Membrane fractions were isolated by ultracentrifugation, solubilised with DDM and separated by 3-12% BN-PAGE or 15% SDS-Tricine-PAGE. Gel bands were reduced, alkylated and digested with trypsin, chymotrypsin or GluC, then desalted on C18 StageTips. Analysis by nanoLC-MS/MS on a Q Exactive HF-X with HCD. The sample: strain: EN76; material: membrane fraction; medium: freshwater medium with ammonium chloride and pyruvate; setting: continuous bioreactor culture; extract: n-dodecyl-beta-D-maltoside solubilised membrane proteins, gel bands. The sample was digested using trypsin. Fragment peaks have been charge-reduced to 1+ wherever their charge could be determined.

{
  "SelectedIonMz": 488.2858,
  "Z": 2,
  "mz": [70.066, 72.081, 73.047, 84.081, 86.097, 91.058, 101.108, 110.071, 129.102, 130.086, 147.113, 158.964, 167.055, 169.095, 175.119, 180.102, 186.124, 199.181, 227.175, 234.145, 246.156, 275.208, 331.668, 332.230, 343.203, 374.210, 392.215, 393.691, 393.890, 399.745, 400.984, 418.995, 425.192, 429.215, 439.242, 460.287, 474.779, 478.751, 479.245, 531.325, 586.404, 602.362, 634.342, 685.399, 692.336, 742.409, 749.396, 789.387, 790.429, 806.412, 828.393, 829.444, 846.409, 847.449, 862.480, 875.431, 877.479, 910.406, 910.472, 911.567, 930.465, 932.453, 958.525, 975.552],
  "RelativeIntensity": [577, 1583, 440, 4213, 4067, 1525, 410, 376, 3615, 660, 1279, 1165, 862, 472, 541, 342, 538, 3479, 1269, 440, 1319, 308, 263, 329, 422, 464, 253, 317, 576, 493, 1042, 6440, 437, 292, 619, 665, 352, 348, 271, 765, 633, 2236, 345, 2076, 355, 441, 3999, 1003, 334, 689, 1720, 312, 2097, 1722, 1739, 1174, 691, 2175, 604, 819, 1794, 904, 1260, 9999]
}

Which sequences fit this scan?
LLM[Oxidation]AAGAGKK (prob. 99%)

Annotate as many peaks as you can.
84.081	immonium K-NH3
86.097	immonium L/I
101.108	immonium K
129.102	y1-H2O
130.086	y1-NH3
147.113	y1
199.181	a2
227.175	b2
275.208	y2
332.230	y3
374.210	b3
460.287	y5
531.325	y6
602.362	y7
685.399	y8-CH4SO
749.396	y8
862.480	y9

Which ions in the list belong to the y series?
y1, y2, y3, y5, y6, y7, y8 and y9.

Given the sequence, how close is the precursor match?
We calculate m/z 488.2864, so the error is -1.3 ppm.

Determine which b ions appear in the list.
b2 and b3.

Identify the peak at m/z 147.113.
m/z 147.113 represents y1, namely the last residue (K), charge 1+.